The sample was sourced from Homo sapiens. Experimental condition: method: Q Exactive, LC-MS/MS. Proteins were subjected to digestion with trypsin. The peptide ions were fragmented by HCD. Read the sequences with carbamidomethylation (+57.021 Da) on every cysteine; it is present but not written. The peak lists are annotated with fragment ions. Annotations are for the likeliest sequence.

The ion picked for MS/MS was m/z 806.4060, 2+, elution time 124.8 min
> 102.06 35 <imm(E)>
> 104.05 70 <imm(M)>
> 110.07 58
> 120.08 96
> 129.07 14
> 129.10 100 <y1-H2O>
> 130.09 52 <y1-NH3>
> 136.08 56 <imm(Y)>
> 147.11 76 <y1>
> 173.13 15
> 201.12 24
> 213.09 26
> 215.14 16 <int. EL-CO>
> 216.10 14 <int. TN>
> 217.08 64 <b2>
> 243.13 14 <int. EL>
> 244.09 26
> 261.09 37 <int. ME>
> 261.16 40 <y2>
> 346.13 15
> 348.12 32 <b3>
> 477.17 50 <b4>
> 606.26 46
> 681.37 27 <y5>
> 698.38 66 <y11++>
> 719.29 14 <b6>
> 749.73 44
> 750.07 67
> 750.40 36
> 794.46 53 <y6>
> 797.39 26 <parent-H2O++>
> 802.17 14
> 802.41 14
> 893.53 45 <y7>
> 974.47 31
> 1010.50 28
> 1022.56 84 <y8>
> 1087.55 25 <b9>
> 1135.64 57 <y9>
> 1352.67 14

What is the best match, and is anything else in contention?
TDMELEVLRYTNK
ID confidence: high, 99%

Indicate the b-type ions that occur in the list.
b2, b3, b4, b6 and b9.

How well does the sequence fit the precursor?
Expected m/z 806.4060; deviation 0.0 ppm.